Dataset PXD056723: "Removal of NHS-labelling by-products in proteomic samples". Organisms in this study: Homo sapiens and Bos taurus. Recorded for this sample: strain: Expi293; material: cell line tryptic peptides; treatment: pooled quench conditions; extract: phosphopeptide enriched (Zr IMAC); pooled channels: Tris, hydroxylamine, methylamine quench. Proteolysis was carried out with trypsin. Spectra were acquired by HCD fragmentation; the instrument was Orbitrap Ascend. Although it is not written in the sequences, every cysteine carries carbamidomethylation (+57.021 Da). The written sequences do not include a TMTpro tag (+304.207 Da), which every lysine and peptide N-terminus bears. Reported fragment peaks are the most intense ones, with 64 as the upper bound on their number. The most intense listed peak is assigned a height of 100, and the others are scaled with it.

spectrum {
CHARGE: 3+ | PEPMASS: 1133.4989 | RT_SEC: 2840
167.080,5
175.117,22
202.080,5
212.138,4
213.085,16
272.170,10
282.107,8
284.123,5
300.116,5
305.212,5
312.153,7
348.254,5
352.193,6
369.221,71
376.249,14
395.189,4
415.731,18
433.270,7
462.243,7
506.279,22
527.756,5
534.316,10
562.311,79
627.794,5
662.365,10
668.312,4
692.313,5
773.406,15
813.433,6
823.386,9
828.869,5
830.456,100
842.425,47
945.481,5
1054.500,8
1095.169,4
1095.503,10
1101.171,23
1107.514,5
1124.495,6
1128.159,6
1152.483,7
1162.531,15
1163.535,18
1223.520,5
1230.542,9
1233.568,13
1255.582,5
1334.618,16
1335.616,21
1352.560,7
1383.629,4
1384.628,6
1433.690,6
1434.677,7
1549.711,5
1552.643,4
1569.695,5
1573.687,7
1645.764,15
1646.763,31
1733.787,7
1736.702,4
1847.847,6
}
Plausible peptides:
- AGEPNS[+79.9663]PDAEEANSPDVTAGCDPAGVHPPR (firm, 99%)
Intensity explained: 79%; Cleavages seen: 20 of 29; From protein: RNA cytosine C(5)-methyltransferase NSUN2 (NSUN2, Q08J23); Protein positions: 738-767; Species: Homo sapiens; Neutral mass: 3397.475 Da
Peak annotations: y8 830.456, b3 562.311, y3 369.221, b6-98 842.425, y1 175.117, y4 506.279, y13 13C 1335.616, y8^2 415.731, y11 13C 1163.535, int(PD) 213.085, y13 1334.618, b5 773.406, y16 1645.764, y11 1162.531, b1 376.249, y12 1233.568, y6 662.365, y2 272.170, a3 534.316, y16^2 823.386, int(SPD-18) 282.107, b8-98 1054.500, b8 1152.483, int(PAGVH) 462.243, b10 1352.560, b2 433.270, int(PDV) 312.153, y3-17 352.193, y8-17 813.433, b11-98 13C 1384.628, y14 1433.690, int(SPD) 300.116, b9 1223.520, y9 945.481, int(NS) 202.080, int(GEP) 284.123, cleaved tag 305.212, a1 348.254, b12 1552.643, b11-98 1383.629